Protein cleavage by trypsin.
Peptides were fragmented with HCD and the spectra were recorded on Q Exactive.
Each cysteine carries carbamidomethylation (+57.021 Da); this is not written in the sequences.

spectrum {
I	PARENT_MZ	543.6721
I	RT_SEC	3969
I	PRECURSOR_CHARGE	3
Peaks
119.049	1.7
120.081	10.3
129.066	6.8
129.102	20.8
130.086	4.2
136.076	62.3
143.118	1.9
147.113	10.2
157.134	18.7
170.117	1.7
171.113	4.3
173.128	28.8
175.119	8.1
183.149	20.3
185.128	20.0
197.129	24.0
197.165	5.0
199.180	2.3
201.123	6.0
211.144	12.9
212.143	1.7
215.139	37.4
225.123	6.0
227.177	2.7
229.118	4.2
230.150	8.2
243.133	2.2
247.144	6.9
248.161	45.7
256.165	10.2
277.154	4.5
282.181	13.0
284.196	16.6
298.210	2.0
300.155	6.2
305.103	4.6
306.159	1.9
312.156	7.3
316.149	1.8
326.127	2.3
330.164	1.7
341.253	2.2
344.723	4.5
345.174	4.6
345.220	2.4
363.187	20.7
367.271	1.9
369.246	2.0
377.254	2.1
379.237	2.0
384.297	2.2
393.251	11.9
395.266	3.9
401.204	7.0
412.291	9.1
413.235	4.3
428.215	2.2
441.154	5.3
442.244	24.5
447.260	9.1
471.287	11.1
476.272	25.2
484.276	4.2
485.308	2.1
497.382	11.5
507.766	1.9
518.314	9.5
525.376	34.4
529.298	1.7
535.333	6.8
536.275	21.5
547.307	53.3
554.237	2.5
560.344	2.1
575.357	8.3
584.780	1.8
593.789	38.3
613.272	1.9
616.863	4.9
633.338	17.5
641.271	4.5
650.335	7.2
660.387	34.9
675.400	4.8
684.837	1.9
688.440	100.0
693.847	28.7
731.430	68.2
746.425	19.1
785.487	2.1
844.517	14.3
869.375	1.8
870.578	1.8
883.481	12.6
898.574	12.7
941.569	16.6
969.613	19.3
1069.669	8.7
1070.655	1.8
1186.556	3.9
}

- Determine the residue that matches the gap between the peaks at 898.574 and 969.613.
  Between the peaks lies a gap of 71.039, matching alanine (A), for which the residue mass is 71.037.

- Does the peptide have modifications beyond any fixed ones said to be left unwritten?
  None.

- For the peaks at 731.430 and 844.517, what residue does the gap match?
  The gap is 113.087, which matches leucine or isoleucine (L/I), residue mass 113.084.

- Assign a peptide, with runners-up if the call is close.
  KIGIIYPLAIALDTK 99%

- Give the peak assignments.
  {"129.102": "y1-H2O", "130.086": "y1-NH3", "136.076": "imm Y", "143.118": "IG-CO internal", "147.113": "y1", "157.134": "LA-CO internal", "171.113": "IG internal", "183.149": "PL-CO internal", "185.128": "LA internal", "199.180": "II-CO internal", "201.123": "LD-CO internal", "211.144": "PL internal", "227.177": "II internal", "229.118": "LD internal", "230.150": "y2-H2O", "248.161": "y2", "256.165": "AIA internal", "277.154": "IY internal", "282.181": "b3-NH3", "284.196": "IGI internal", "298.210": "LAI internal", "300.155": "ALD internal", "312.156": "LDT-H2O internal", "330.164": "LDT internal", "344.723": "b6++", "345.174": "y3-H2O", "363.187": "y3", "369.246": "LAIA internal", "384.297": "a4", "393.251": "b7++", "395.266": "b4-NH3", "401.204": "ALDT internal", "412.291": "b4", "447.260": "GIIY internal", "471.287": "y9++", "476.272": "y4", "485.308": "b9++", "497.382": "a5", "525.376": "b5", "529.298": "y5-H2O", "547.307": "y5", "660.387": "y6", "688.440": "b6", "731.430": "y7", "785.487": "b7", "844.517": "y8", "870.578": "a8", "898.574": "b8", "941.569": "y9", "969.613": "b9"}

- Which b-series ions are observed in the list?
  b4, b5, b6, b7, b8 and b9.

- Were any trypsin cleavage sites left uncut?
  Missed cleavages: 1; C-terminal to K1.

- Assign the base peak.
  m/z 688.440 = b6; the first 6 residues (KIGIIY), charge 1+.

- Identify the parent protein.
  Pyruvate kinase (PSYICH_LOCUS8214, A0A9P0GF63), residues 155 to 169.